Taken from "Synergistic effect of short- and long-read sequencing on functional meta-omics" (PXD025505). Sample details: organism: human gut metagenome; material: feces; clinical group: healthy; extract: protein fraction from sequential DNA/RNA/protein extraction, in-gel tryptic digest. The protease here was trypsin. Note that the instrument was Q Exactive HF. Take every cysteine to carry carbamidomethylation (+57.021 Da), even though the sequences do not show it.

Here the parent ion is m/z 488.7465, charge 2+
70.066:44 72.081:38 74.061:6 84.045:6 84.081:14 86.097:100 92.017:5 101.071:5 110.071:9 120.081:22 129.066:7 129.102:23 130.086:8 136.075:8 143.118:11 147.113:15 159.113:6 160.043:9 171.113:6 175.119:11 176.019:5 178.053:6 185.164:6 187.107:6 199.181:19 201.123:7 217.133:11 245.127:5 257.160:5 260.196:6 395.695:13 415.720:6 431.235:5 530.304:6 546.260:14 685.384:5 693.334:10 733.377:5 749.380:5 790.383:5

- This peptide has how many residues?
  Length: 9 residues.

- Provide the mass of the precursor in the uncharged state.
  Multiplying (m/z − 1.00728) by 2 gives a neutral mass of 975.478 Da.

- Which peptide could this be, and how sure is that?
  VSPFDANAR
Certainty: confident
Competing matches: n/a

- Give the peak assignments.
  175.119	y1
693.334	y6
790.383	y7
395.695	y7++
187.107	b2
431.235	b4
546.260	b5
159.113	a2
70.066	P immonium
72.081	V immonium
120.081	F immonium